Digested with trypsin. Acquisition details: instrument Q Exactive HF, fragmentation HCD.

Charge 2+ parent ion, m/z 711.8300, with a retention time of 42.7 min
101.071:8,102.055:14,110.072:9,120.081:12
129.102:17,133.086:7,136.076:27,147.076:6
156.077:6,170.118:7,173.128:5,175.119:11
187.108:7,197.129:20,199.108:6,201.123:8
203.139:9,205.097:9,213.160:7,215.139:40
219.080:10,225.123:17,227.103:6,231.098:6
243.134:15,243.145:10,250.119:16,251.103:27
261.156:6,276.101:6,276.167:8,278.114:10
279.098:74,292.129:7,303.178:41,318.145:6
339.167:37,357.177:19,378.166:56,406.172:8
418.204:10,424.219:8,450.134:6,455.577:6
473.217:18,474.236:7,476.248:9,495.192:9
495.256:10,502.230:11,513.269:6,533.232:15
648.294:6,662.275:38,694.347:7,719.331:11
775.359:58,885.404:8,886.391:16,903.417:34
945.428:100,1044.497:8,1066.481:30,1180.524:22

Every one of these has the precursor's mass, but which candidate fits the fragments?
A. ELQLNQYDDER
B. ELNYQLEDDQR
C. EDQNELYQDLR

B, which is ELNYQLEDDQR. For the b and y ions, the match counts are 3 for A, 12 for B and 2 for C.

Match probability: 0.99
Matched peaks:
| m/z | ion |
|---|---|
| 101.07 | immonium Q |
| 102.06 | a1 |
| 136.08 | immonium Y |
| 175.12 | y1 |
| 215.14 | a2 |
| 225.12 | b2-H2O |
| 243.13 | b2 |
| 250.12 | int NY-CO |
| 278.11 | int NY |
| 292.13 | int YQ |
| 303.18 | y2 |
| 339.17 | b3-H2O |
| 357.18 | b3 |
| 406.17 | int NYQ |
| 418.20 | y3 |
| 502.23 | b4-H2O |
| 533.23 | y4 |
| 648.29 | b5 |
| 662.28 | y5 |
| 775.36 | y6 |
| 885.40 | y7-H2O |
| 886.39 | y7-NH3 |
| 903.42 | y7 |
| 1066.48 | y8 |
| 1180.52 | y9 |